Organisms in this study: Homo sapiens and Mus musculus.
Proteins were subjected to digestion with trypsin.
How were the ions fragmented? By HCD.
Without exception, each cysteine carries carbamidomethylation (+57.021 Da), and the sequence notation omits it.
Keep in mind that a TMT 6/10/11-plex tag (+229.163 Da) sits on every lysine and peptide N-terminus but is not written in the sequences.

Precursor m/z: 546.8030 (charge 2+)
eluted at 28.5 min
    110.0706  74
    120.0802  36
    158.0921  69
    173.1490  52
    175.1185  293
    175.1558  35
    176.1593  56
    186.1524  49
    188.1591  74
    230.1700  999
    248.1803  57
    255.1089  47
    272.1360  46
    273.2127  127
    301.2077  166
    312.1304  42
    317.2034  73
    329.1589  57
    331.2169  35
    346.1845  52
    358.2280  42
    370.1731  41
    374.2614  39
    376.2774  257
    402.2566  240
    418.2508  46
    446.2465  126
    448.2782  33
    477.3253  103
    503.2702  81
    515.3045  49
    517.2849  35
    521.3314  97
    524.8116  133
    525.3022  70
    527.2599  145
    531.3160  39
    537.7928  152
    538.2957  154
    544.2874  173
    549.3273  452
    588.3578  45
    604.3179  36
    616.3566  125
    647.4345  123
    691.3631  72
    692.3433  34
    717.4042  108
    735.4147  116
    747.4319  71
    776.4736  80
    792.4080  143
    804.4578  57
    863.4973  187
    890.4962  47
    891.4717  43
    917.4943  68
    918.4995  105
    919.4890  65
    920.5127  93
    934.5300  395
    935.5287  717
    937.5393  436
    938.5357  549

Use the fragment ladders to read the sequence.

For precursor m/z 546.8030 and charge 2+: neutral mass 1091.591 Da.

y ions in order from the C-terminus, measured from water plus a proton (19.018):
y1 175.1185: +156.1007 = R
y3 346.1845: +171.0660 = a gap consistent with G + N
y5 544.2874: +198.1029 = a gap consistent with P + T
y6 691.3631: +147.0757 = F
y7 792.4080: +101.0449 = T
Taking the last y ion from MH+ leaves 300.19 = A with the terminal +229.16

Reading the b ions from the N-terminus, with a proton (1.007) as the start:
b1 301.2077: +300.2004 = A with the terminal +229.16
b2 402.2566: +101.0489 = T
b3 549.3273: +147.0707 = F
b5 747.4319: +198.1046 = a gap consistent with P + T
b6 804.4578: +57.0259 = G
b7 918.4995: +114.0417 = N
The last b ion falls 156.09 short of MH+ minus water, which corresponds to R

Putting the steps together: ATF<gap 198.1046>GNR. This is not a full sequence.

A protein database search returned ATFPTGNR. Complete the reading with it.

The gap of 198.1046 is PT, calculated 198.100.
The peptide's calculated mass is 1091.593 Da.

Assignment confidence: 99%
Identified fragments: 175.12 y1 +R, 346.18 y3 +GN, 544.29 y5 +PT, 691.36 y6 +F, 792.41 y7 +T, 301.21 b1 +A, 402.26 b2 +T, 549.33 b3 +F, 747.43 b5 +PT, 804.46 b6 +G, 918.50 b7 +N, 158.09 y1-NH3, 272.14 y2-NH3, 329.16 y3-NH3, 527.26 y5-NH3, 531.32 b3-H2O, 273.21 a1, 374.26 a2, 521.33 a3, 890.50 a7, 537.79 precursor-H2O^2, 538.30 precursor-NH3^2, 370.17 int. PTGN, 120.08 F immonium, 230.17 intact tag